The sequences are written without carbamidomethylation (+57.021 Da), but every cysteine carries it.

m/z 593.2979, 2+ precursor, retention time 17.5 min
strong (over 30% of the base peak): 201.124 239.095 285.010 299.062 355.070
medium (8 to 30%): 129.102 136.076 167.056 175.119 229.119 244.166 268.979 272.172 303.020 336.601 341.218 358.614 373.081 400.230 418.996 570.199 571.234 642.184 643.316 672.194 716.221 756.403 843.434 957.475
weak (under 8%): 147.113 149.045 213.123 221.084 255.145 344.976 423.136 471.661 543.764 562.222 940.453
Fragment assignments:
| m/z | ion |
|---|---|
| 175.119 | y1 |
| 272.172 | y2 |
| 400.230 | y3 |
| 643.316 | y5 |
| 756.403 | y6 |
| 843.434 | y7 |
| 957.475 | y8 |
| 543.764 | y9^2 |
| 229.119 | b2 |
| 255.145 | y2-NH3 |
| 940.453 | y8-NH3 |
| 201.124 | a2 |
Best candidate: VENSLNEQPR - 0.99
Mods: none
Calculated monoisotopic mass: 1184.5786 Da
Precursor mass error: +2.3 ppm
Share of listed intensity explained: 21%
Bond coverage: 8 of 9
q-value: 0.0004
Protein match: Apolipoprotein B 100 (apoB-100, Q7YQQ6)
Location: 133-142
Measured neutral mass: 1184.581 Da
Residues whose order the peaks leave open: N6-E7

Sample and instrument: Source species: Equus caballus. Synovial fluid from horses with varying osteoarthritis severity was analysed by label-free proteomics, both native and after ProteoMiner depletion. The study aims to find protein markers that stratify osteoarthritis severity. Sample conditions: material: synovial fluid; extract: ProteoMiner depleted. For digestion, trypsin was used. MS instrument: Q Exactive.